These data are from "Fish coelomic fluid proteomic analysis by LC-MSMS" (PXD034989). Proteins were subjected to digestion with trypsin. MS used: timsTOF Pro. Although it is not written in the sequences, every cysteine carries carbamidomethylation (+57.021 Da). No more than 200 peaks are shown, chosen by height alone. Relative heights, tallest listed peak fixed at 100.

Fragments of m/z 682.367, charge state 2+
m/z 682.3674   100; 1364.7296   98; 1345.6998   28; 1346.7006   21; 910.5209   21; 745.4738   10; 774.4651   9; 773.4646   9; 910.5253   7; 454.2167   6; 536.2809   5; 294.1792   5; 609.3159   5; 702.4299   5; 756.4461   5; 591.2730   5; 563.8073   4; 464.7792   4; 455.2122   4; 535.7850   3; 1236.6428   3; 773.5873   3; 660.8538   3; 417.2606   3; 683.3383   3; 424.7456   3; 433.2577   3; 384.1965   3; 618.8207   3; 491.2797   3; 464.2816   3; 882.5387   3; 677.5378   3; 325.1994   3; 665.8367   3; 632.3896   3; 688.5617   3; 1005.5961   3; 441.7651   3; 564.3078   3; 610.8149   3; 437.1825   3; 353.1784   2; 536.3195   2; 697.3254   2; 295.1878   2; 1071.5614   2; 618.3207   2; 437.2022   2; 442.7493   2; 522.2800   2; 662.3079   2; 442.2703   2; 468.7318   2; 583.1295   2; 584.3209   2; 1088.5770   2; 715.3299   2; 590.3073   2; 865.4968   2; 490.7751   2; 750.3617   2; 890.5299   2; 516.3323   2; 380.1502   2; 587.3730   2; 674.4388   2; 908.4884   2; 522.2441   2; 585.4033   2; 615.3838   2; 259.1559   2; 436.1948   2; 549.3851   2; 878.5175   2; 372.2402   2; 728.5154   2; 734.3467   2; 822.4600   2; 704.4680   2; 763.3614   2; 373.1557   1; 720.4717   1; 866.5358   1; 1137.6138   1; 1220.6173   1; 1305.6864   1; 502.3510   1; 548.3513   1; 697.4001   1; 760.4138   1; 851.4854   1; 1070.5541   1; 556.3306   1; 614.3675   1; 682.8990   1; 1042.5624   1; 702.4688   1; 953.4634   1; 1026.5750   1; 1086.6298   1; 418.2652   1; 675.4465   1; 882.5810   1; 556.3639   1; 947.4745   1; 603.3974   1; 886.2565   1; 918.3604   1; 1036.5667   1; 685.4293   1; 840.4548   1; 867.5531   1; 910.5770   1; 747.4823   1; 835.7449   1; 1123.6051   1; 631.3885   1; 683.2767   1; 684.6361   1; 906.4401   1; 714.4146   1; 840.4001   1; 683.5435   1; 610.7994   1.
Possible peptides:
1. RFILTAAHCFK (confidence 99%)
PTMs: only the fixed ones; Chemical formula: C63H98N18O14S; Intensity explained: 33%; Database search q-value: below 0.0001; Stretches of unproven order: R1-I3, L4-T5
Marked peaks:
294.1792: y2+
417.2606: b3+
418.2652: b3+ 13C
437.1825: y3-NH3+
454.2167: y3+
535.7850: b9++
591.2730: y4+
603.3974: a5+
609.3159: b10++
614.3675: b5-NH3+
631.3885: b5+
662.3079: y5+
674.4388: a6+
675.4465: a6+ 13C
682.3674: prec++
702.4299: b6+
745.4738: a7+
756.4461: b7-NH3+
773.4646: b7+
910.5253: b8+
947.4745: y8+
1042.5624: y9-H2O+
1070.5541: b9+